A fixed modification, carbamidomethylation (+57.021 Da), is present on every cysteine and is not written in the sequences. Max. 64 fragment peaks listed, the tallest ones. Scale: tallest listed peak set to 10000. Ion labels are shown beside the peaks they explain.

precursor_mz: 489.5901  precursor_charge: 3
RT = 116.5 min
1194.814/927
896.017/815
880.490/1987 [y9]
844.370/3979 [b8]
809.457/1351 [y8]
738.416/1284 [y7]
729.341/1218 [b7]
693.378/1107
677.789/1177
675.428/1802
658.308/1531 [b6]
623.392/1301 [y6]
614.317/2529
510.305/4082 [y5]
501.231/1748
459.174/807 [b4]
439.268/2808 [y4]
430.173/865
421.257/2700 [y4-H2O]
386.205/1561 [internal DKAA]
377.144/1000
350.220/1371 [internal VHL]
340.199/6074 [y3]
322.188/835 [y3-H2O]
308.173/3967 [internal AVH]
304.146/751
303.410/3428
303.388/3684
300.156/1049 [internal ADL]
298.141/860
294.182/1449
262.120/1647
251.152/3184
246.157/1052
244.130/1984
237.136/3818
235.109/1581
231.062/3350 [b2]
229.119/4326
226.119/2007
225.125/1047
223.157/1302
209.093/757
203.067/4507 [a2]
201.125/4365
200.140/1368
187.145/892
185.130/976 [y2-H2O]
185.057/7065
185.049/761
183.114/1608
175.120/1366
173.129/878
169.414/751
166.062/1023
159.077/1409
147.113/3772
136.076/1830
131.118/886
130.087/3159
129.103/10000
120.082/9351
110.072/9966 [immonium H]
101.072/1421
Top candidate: DDLDKAADLAVHLA
Match probability: 99%
Molecular formula: C63H103N17O23
Theoretical neutral mass: 1465.7413 Da
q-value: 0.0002
Source protein: Succinate--CoA ligase [ADP-forming] subunit beta, mitochondrial (ScsbetaA, Q95U38)
Location: 417-430
Taxon: Drosophila melanogaster
Measured neutral mass: 1465.748 Da

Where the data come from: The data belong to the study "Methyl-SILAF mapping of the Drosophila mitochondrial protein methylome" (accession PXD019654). The sample comes from Drosophila melanogaster. Proteolysis was carried out with trypsin. Fragment ions were generated by HCD.